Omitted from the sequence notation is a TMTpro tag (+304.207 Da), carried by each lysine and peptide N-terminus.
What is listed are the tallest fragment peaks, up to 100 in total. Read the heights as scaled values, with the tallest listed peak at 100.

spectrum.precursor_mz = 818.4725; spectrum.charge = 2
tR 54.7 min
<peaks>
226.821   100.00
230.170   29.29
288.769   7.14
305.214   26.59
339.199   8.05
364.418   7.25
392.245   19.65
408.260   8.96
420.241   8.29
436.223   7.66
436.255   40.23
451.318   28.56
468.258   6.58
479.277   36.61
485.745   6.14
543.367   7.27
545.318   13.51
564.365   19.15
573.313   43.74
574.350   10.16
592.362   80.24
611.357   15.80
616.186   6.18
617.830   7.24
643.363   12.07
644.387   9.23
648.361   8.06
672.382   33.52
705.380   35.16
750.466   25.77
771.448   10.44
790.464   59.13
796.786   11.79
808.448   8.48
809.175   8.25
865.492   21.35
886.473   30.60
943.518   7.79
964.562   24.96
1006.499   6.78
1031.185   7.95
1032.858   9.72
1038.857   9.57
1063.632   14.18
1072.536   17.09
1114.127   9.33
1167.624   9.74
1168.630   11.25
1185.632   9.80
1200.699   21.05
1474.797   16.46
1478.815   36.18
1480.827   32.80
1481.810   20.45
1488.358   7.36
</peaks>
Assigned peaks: y1 (451.318); y4 (750.466); y5 (865.492); y6 (964.562); y7 (1063.632); y8 (1200.699); b1 (436.255); b2 (573.313); b3 (672.382); b4 (771.448); b5 (886.473); b7 (1072.536); b8 (1185.632); b8-H2O (1167.624); a1 (408.260); a2 (545.318); a3 (644.387); cleaved tag (305.214); b8-H2O isotope (1168.630)
Sequence: MHVVDGEIK (confidence 99%)
Precursor mass error: -0.4 ppm | Matched intensity: 37% | Bond coverage: 7 of 8 | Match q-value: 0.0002 | Measured neutral mass: 1634.930 Da

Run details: Digestion enzyme: trypsin. Instrument: Orbitrap Fusion Lumos.